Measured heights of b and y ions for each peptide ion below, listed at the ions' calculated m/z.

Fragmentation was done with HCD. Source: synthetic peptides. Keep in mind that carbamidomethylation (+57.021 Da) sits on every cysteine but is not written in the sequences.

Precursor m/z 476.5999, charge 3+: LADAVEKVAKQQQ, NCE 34
602.326 = 100 (y5)
657.854 = 90 (y12²⁺)
185.128 = 74 (b2)
622.336 = 72 (y11²⁺)
701.394 = 71 (y6)
147.076 = 68 (y1)
829.489 = 55 (y7)
958.532 = 54 (y8)
531.289 = 49 (y4)
300.155 = 35 (b3)
564.822 = 35 (y10²⁺)
529.304 = 30 (y9²⁺)
275.135 = 25 (y2)
415.248 = 23 (y7²⁺)
403.194 = 17 (y3)
479.769 = 16 (y8²⁺)
371.193 = 13 (b4)
1057.600 = 9 (y9)

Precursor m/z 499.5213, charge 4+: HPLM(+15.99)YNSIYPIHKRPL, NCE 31
512.309 = 100 (y8²⁺)
430.777 = 68 (y7²⁺)
495.238 = 48 (b4)
612.367 = 42 (y10²⁺)
348.203 = 38 (b3)
860.547 = 28 (y7)
235.119 = 20 (b2)
650.410 = 20 (y5)
325.708 = 15 (y5²⁺)
568.851 = 15 (y9²⁺)
248.123 = 13 (b4²⁺)
658.302 = 10 (b5)
669.388 = 10 (y11²⁺)
430.192 = 8 (b7²⁺)
229.155 = 6 (y2)
385.256 = 6 (y3)
763.494 = 6 (y6)
1023.610 = 6 (y8)
382.250 = 4 (y6²⁺)
772.345 = 4 (b6)
132.102 = 3 (y1)
750.920 = 3 (y12²⁺)
859.377 = 3 (b7)
386.676 = 2 (b6²⁺)

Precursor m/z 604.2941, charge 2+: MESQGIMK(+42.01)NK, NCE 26
947.498 = 100 (y8)
732.407 = 77 (y6)
261.090 = 73 (b2)
562.302 = 45 (y4)
431.261 = 19 (y3)
1076.541 = 18 (y9)
261.156 = 16 (y2)
348.122 = 15 (b3)
474.253 = 15 (y8²⁺)
860.466 = 13 (y7)
675.386 = 12 (y5)
147.113 = 7 (y1)
476.181 = 5 (b4)
533.202 = 5 (b5)
430.737 = 4 (y7²⁺)
538.774 = 2 (y9²⁺)
646.286 = 2 (b6)

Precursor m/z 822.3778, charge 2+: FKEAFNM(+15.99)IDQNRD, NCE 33
532.247 = 100 (y4)
276.171 = 83 (b2)
647.274 = 80 (y5)
405.213 = 73 (b3)
1368.585 = 60 (y11)
1021.437 = 59 (y8)
760.358 = 51 (y6)
1239.542 = 51 (y10)
1168.505 = 48 (y9)
748.844 = 40 (y12²⁺)
476.250 = 33 (b4)
1240.567 = 26 (b10)
404.189 = 23 (y3)
907.394 = 21 (y7)
737.362 = 15 (b6)
623.319 = 14 (b5)
290.146 = 11 (y2)
1112.508 = 11 (b9)

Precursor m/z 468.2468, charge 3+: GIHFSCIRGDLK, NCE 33
260.197 = 100 (y2)
147.113 = 56 (y1)
308.172 = 43 (b3)
572.272 = 43 (b10²⁺)
548.284 = 41 (y9²⁺)
616.814 = 33 (y10²⁺)
948.493 = 22 (y8)
474.750 = 16 (y8²⁺)
1095.562 = 14 (y9)
171.113 = 8 (b2)
861.461 = 8 (y7)
455.240 = 6 (b4)
431.234 = 3 (y7²⁺)
432.245 = 3 (y4)
628.814 = 3 (b11²⁺)
701.430 = 3 (y6)
486.248 = 2 (b8²⁺)
542.272 = 2 (b5)

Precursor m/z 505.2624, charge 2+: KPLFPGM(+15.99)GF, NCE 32
166.086 = 100 (y1)
524.217 = 92 (y5)
486.307 = 86 (b4)
640.382 = 70 (b6)
223.108 = 69 (y2)
787.417 = 28 (b7)
844.439 = 28 (b8)
226.155 = 23 (b2)
339.239 = 21 (b3)
370.143 = 15 (y3)
671.286 = 12 (y6)
422.723 = 7 (b8²⁺)
427.165 = 6 (y4)
320.694 = 4 (b6²⁺)
394.212 = 4 (b7²⁺)

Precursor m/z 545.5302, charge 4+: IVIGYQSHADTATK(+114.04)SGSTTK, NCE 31
927.435 = 100 (y17²⁺)
213.160 = 70 (b2)
580.294 = 66 (y6)
656.320 = 53 (y18³⁺)
462.243 = 26 (y8²⁺)
618.626 = 26 (y17³⁺)
493.262 = 22 (y5)
753.363 = 22 (y14²⁺)
822.432 = 21 (y7)
898.924 = 21 (y16²⁺)
923.479 = 21 (y8)
817.392 = 18 (y15²⁺)
709.847 = 14 (y13²⁺)
147.113 = 13 (y1)
411.719 = 13 (y7²⁺)
599.618 = 12 (y16³⁺)
497.762 = 7 (y9²⁺)
248.160 = 6 (y2)
548.286 = 6 (y10²⁺)
994.516 = 6 (y9)
436.240 = 5 (y4)
644.653 = 5 (b18³⁺)
689.343 = 5 (y19³⁺)
349.208 = 4 (y3)
983.977 = 4 (y18²⁺)
1095.564 = 4 (y10)
1281.628 = 4 (y12)
641.318 = 3 (y12²⁺)
1210.591 = 3 (y11)

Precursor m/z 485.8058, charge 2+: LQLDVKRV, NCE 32
729.462 = 100 (y6)
242.150 = 41 (b2)
616.378 = 41 (y5)
501.351 = 25 (y4)
429.264 = 13 (y7²⁺)
857.520 = 13 (y7)
402.282 = 10 (y3)
365.235 = 7 (y6²⁺)
251.179 = 4 (y4²⁺)
355.234 = 4 (b3)
118.086 = 3 (y1)
274.187 = 3 (y2)
308.692 = 3 (y5²⁺)
470.261 = 1 (b4)

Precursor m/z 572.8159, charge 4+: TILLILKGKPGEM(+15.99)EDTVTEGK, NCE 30
692.042 = 100 (y19³⁺)
215.139 = 18 (b2)
654.347 = 14 (y18³⁺)
729.736 = 14 (y20³⁺)
747.343 = 13 (y14²⁺)
811.391 = 13 (y15²⁺)
867.933 = 12 (y16²⁺)
204.134 = 11 (y2)
434.225 = 11 (y4)
616.652 = 11 (y17³⁺)
924.475 = 7 (y17²⁺)
147.113 = 6 (y1)
634.341 = 6 (y6)
654.785 = 6 (y12²⁺)
533.293 = 4 (y5)
749.368 = 4 (y7)
333.177 = 3 (y3)
1308.562 = 3 (y12)
328.223 = 2 (b3)
441.307 = 2 (b4)
578.957 = 2 (y16³⁺)
827.958 = 2 (b15²⁺)
981.017 = 1 (y18²⁺)

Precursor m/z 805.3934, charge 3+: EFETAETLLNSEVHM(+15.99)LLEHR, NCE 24
918.967 = 100 (y15²⁺)
854.446 = 75 (y14²⁺)
1005.010 = 60 (y17²⁺)
954.486 = 57 (y16²⁺)
747.380 = 48 (y12²⁺)
1069.531 = 47 (y18²⁺)
803.922 = 34 (y13²⁺)
690.838 = 31 (y11²⁺)
277.118 = 16 (b2)
406.161 = 11 (b3)
633.817 = 8 (y10²⁺)
578.246 = 7 (b5)
312.178 = 5 (y2)
507.209 = 5 (b4)
175.119 = 4 (y1)
441.220 = 3 (y3)
590.301 = 3 (y9²⁺)
707.288 = 3 (b6)
951.483 = 3 (y7)
476.245 = 2 (y7²⁺)
525.779 = 2 (y8²⁺)
554.305 = 2 (y4)
667.389 = 2 (y5)
808.336 = 2 (b7)
814.424 = 2 (y6)
1050.551 = 2 (y8)
1034.504 = 1 (b9)

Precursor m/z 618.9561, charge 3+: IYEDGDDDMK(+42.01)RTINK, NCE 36
261.156 = 100 (y2)
147.113 = 47 (y1)
667.822 = 45 (y11²⁺)
725.336 = 38 (y12²⁺)
277.155 = 37 (b2)
932.535 = 36 (y7)
789.857 = 34 (y13²⁺)
1047.562 = 34 (y8)
1162.589 = 31 (y9)
631.389 = 30 (y5)
801.494 = 30 (y6)
581.798 = 24 (y9²⁺)
466.771 = 20 (y7²⁺)
1449.664 = 19 (y12)
1334.637 = 17 (y11)
524.284 = 15 (y8²⁺)
475.287 = 14 (y4)
871.388 = 14 (y14²⁺)
374.240 = 13 (y3)
1277.615 = 11 (y10)
639.311 = 4 (y10²⁺)
401.251 = 3 (y6²⁺)

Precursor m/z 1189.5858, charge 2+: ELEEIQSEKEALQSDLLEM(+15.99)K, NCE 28
294.148 = 100 (y2)
423.191 = 67 (y3)
501.219 = 67 (b4)
536.275 = 67 (y4)
614.303 = 67 (b5)
649.359 = 67 (y5)
851.418 = 67 (y7)
939.480 = 33 (y16²⁺)
979.477 = 33 (y8)
1004.001 = 33 (y17²⁺)
1092.561 = 33 (y9)
1163.598 = 33 (y10)
1286.611 = 33 (b11)

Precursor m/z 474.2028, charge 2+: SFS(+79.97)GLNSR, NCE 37
546.299 = 100 (y5)
376.194 = 89 (y3)
489.278 = 57 (y4)
175.119 = 51 (y1)
262.151 = 27 (y2)
235.108 = 12 (b2)

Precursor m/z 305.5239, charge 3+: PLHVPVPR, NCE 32
272.172 = 100 (y2)
468.293 = 69 (y4)
348.203 = 61 (b3)
175.119 = 57 (y1)
371.240 = 18 (y3)
447.271 = 14 (b4)
174.605 = 6 (b3²⁺)
234.650 = 6 (y4²⁺)
567.361 = 4 (y5)
186.124 = 2 (y3²⁺)
136.589 = 1 (y2²⁺)
224.139 = 1 (b4²⁺)